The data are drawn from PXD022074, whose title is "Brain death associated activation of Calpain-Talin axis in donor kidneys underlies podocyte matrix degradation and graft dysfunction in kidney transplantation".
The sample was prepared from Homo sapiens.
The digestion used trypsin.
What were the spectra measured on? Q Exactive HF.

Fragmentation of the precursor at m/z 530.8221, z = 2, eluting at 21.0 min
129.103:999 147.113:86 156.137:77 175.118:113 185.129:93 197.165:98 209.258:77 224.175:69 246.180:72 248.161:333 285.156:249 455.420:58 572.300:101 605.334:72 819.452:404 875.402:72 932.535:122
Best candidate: KITINKDTK
Estimated probability: 0.99
Modifications: none
Formula: C46H85N13O15
Theoretical neutral mass: 1059.6288 Da
Matched intensity: 67%
Backbone bonds with an ion: 5 of 8
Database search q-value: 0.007
Order not fixed by the main ion series: T3-I4, N5-D7
Ion assignments: 129.103: y1-H2O, 147.113: y1, 224.175: b2-H2O, 248.161: y2, 605.334: y5, 819.452: y7, 932.535: y8